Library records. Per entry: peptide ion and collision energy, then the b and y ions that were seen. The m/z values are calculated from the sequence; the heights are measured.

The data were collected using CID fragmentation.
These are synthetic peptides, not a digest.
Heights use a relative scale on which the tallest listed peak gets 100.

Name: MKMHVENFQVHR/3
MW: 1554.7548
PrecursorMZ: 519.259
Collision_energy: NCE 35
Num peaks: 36
156.593 1 y2++
175.119 7 y1
196.095 1 b3++
206.127 1 y3++
260.143 7 b2
270.156 2 y4++
312.178 13 y2
314.159 1 b5++
343.690 7 y5++
378.680 4 b6++
391.183 7 b3
400.712 13 y6++
411.246 30 y3
435.702 7 b7++
465.233 7 y7++
509.236 26 b8++
528.242 6 b4
539.305 23 y4
573.265 11 b9++
583.297 18 y9++
622.799 9 b10++
627.311 7 b5
648.817 100 y10++
686.373 9 y5
691.329 14 b11++
712.864 35 y11++
756.353 6 b6
800.416 9 y6
870.396 4 b7
929.459 5 y7
1017.464 2 b8
1028.527 4 y8
1145.523 1 b9
1165.586 1 y9
1244.591 1 b10
1296.627 1 y10

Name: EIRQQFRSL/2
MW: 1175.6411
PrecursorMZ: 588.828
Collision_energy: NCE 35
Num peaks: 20
219.134 1 y2
243.134 1 b2
328.180 1 b5++
375.235 2 y3
389.714 1 y6++
399.235 2 b3
401.714 1 b6++
467.764 10 y7++
479.764 9 b7++
522.303 4 y4
523.281 10 b8++
524.307 100 y8++
527.294 1 b4
650.362 3 y5
655.352 2 b5
778.421 6 y6
802.421 2 b6
934.522 1 y7
1045.554 1 b8
1047.606 1 y8

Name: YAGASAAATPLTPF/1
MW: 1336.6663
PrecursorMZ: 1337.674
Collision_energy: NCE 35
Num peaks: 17
450.198 1 b5
521.235 2 b6
574.324 25 y5
592.273 2 b7
663.310 4 b8
675.371 40 y6
746.408 69 y7
764.357 31 b9
817.445 3 y8
861.410 1 b10
888.483 2 y9
974.494 19 b11
975.515 1 y10
1075.542 100 b12
1103.573 4 y12
1172.595 5 b13
1174.610 1 y13

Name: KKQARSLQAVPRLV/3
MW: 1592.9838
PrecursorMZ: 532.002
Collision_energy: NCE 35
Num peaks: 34
193.132 1 b3++
231.170 1 y2
242.666 1 y4++
257.197 2 b2
292.200 1 y5++
306.701 1 b5++
350.217 1 b6++
385.256 1 b3
387.271 1 y3
391.748 1 y7++
406.759 3 b7++
448.290 1 y8++
456.293 1 b4
470.788 6 b8++
484.324 21 y4
506.307 4 b9++
555.841 13 b10++
569.856 1 y10++
583.393 4 y5
604.367 1 b11++
605.375 14 y11++
612.394 1 b5
654.430 8 y6
669.404 98 y12++
682.418 1 b12++
733.452 100 y13++
738.960 4 b13++
782.488 3 y7
812.510 1 b7
895.572 1 y8
940.569 1 b8
982.604 1 y9
1011.606 1 b9
1110.674 1 b10

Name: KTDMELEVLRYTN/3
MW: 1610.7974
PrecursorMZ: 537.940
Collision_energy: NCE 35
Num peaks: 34
173.092 1 b3++
230.150 1 b2
234.108 1 y2
277.140 1 y4++
303.134 1 b5++
333.682 1 y5++
345.177 1 b3
359.676 1 b6++
383.216 3 y6++
397.172 2 y3
424.197 7 b7++
447.738 1 y7++
473.731 7 b8++
476.217 2 b4
504.280 1 y8++
530.273 10 b9++
553.273 5 y4
568.801 1 y9++
605.260 3 b5
608.324 14 b10++
634.321 1 y10++
666.357 6 y5
689.855 12 b11++
691.835 3 y11++
718.344 5 b6
740.379 100 b12++
742.359 13 y12++
765.425 2 y6
847.387 8 b7
894.468 1 y7
946.455 4 b8
1007.552 1 y8
1059.539 1 b9
1267.635 1 y10

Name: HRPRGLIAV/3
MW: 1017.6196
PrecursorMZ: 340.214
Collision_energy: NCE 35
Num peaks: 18
118.086 16 y1
147.587 1 b2++
189.123 10 y2
196.114 1 b3++
274.164 1 b4++
294.167 1 b2
359.217 3 b6++
363.237 1 y7++
391.220 1 b3
415.759 86 b7++
441.288 1 y8++
451.278 100 b8++
547.321 1 b4
604.343 1 b5
628.414 1 y6
717.427 1 b6
725.467 1 y7
830.511 1 b7

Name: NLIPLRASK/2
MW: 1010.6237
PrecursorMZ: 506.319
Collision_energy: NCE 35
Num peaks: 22
147.113 1 y1
228.134 15 b2
231.145 1 y4++
234.145 1 y2
305.182 1 y3
336.214 2 y6++
341.218 39 b3
354.232 1 b6++
389.750 1 b7++
392.756 16 y7++
433.266 1 b8++
438.271 1 b4
449.298 2 y8++
461.283 1 y4
551.355 1 b5
574.367 1 y5
671.420 100 y6
707.456 1 b6
778.493 1 b7
784.504 15 y7
865.525 2 b8
897.588 1 y8

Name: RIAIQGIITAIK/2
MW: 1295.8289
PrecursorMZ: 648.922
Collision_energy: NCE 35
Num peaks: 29
260.197 10 y2
270.192 2 b2
320.200 1 b6++
329.729 2 y6++
331.234 5 y3
341.230 2 b3
358.239 2 y7++
376.742 7 b7++
422.269 1 y8++
432.282 8 y4
433.285 9 b8++
454.314 10 b4
483.808 9 b9++
514.329 2 y10++
519.327 8 b10++
545.366 8 y5
582.372 12 b5
639.394 100 b6
658.450 1 y6
715.471 3 y7
752.478 18 b7
843.530 2 y8
865.562 20 b8
956.614 1 y9
966.609 9 b9
1027.651 6 y10
1037.647 42 b10
1140.735 4 y11
1150.731 36 b11

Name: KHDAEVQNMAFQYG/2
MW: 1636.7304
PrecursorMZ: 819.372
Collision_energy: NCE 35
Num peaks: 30
239.103 1 y2
266.161 1 b2
367.161 3 y3
381.188 1 b3
404.701 1 b7++
452.225 1 b4
514.230 4 y4
527.243 1 b9++
562.761 7 b10++
581.268 5 b5
585.267 2 y5
636.296 11 b11++
680.336 10 b6
700.325 52 b12++
716.307 4 y6
755.325 3 y13++
781.856 100 b13++
808.395 6 b7
830.350 1 y7
922.438 5 b8
958.409 5 y8
1053.478 13 b9
1057.477 3 y9
1124.515 19 b10
1186.520 1 y10
1257.557 1 y11
1271.584 16 b11
1372.584 1 y12
1399.642 2 b12
1509.643 1 y13